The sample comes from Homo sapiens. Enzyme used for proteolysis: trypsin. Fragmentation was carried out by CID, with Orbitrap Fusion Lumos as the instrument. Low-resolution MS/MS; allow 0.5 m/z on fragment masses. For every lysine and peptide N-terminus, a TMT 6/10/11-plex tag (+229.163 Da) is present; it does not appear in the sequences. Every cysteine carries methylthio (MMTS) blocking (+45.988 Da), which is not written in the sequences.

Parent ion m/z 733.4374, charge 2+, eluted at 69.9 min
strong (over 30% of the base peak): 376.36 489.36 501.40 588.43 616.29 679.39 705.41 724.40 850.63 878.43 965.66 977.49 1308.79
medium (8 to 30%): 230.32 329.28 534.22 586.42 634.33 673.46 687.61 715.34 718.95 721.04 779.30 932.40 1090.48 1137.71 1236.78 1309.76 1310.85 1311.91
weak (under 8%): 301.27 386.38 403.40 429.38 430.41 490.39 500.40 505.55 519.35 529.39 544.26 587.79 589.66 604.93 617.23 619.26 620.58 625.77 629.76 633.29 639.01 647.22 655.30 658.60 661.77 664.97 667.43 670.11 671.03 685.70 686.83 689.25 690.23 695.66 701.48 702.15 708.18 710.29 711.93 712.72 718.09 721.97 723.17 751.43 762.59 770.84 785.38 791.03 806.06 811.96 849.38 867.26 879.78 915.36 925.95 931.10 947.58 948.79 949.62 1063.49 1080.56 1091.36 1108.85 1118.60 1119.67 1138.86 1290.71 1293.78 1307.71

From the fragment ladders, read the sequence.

The 2+ precursor ion, m/z 733.4374, has neutral mass 1464.860 Da.

y series (read from the C-terminus; start 19.018, water plus a proton):
y1 376.36: +357.34 = K(+229.16)
y2 489.36: +113.00 = L/I
y3 588.43: +99.07 = V
y4 687.61: +99.18 = V
y5 850.63: +163.02 = Y
y6 965.66: +115.03 = D
y7 1080.56: +114.90 = D
y8 1137.71: +57.15 = G
From the final y ion to the full peptide (MH+): 328.16 = V with the terminal +229.16

Beginning at a proton (1.007), read the b ions from the N-terminus:
b1 329.28: +328.27 = V with the terminal +229.16
b2 386.38: +57.10 = G
b3 501.40: +115.02 = D
b4 616.29: +114.89 = D
b5 779.30: +163.01 = Y
b6 878.43: +99.13 = V
b7 977.49: +99.06 = V
b8 1090.48: +112.99 = L/I
Between the last b ion and the whole peptide (MH+ - H2O): 357.38 = K(+229.16)

Peptide matched to the spectrum: VGDDYVVLK, computed mass 1464.859 Da. Note that the steps do not separate L from I.

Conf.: 99%
Annotation: a1 = 301.27; b1 = 329.28; y1 = 376.36; b2 = 386.38; y2 = 489.36; y2+i = 490.39; b3 = 501.40; y3 = 588.43; b4 = 616.29; b4+i = 617.23; y4 = 687.61; prec-H2O^2 = 724.40; b5 = 779.30; y5 = 850.63; b6 = 878.43; y6-H2O = 947.58; y6 = 965.66; b7 = 977.49; y7 = 1080.56; b8 = 1090.48; b8+i = 1091.36; y8 = 1137.71; y8+i = 1138.86